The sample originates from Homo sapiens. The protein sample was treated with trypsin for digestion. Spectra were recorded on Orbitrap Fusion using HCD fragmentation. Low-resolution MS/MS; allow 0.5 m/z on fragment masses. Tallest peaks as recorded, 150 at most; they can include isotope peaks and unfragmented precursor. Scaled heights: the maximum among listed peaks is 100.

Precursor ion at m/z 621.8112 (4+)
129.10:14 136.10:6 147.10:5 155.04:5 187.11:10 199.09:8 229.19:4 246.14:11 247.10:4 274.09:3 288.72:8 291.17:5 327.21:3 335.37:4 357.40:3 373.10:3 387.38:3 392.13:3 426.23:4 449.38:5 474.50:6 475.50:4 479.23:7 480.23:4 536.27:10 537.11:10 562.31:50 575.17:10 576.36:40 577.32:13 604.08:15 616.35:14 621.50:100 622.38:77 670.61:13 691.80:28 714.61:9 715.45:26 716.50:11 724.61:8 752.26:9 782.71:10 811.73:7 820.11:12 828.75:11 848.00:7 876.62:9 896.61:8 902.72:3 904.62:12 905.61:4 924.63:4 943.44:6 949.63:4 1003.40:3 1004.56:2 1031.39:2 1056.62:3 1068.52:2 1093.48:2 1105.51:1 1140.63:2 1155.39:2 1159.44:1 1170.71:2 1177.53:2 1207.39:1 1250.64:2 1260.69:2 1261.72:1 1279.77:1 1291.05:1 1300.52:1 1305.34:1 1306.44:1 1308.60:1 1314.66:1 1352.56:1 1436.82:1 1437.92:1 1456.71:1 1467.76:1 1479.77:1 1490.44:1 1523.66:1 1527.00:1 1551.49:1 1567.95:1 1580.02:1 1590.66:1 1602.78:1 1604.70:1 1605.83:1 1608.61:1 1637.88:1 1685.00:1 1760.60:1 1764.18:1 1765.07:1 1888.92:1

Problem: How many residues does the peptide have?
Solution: Number of residues: 23.

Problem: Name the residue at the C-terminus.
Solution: K, that is, lysine.

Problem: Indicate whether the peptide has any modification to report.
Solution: The answer is no.

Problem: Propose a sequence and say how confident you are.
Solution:
1. KTLTDGVLDINHEQENTPSTSGK - very high, 99%

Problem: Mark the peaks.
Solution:
ion	m/z
y1-H2O	129.10
y1	147.10
y2-NH3	187.11
y3-NH3	274.09
y6++	288.72
y3	291.17
y4	392.13
b4-H2O	426.23
y5	479.23
y6	576.36
y6 isotope	577.32
b6	616.35
y13++ or y20+++	714.61
b7	715.45
b7 isotope	716.50
b14++	782.71
y15-H2O++	820.11
y15++ or b8	828.75
y16-H2O++	876.62
b16++	904.62
b9	943.44
b18++	1003.40
y10-NH3	1031.39
b10	1056.62
b11	1170.71
y11	1177.53
y12	1314.66
b13	1436.82
b13 isotope	1437.92

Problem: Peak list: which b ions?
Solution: b6, b7, b9, b10, b11, b13, b14, b16 and b18.

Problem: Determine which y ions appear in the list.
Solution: y1, y3, y4, y5, y6, y11 and y12.

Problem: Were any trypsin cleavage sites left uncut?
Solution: 1; cleavage was missed after K1.